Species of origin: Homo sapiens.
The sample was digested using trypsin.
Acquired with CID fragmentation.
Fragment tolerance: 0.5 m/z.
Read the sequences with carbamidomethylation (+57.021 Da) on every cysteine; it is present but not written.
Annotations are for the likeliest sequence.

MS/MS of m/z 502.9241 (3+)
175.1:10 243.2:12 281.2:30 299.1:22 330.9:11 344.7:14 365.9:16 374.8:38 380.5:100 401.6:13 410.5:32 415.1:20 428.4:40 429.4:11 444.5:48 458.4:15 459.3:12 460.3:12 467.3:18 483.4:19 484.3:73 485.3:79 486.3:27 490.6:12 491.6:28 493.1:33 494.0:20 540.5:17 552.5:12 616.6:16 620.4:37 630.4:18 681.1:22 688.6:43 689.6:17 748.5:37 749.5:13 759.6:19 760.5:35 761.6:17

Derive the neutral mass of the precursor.
1505.750 Da, calculated as (m/z − 1.00728) × 3.

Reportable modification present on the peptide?
Nope.

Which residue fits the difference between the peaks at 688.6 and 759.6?
Between the peaks lies a gap of 71.0, matching alanine (A), for which the residue mass is 71.0.

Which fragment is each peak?
620.4 → y5
748.5 → y6 +Q
374.8 → y6++
410.5 → y7++ +A
540.5 → y9++ +PY
428.4 → b4
688.6 → b6 +PY
344.7 → b6++
759.6 → b7 +A
380.5 → b7++
444.5 → b8++ +Q
552.5 → b10++ +DT
616.6 → b11++ +Q
681.1 → b12++ +E
365.9 → y6-H2O++
493.1 → b9-H2O++
429.4 → b4 isotope
689.6 → b6 isotope
749.5 → y6 isotope

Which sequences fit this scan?
RSLAPYAQDTQEK 99%

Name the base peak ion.
The peak at m/z 380.5 is b7++: the first 7 residues (RSLAPYA), charge 2+.

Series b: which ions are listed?
b4, b6, b7, b8, b10, b11 and b12.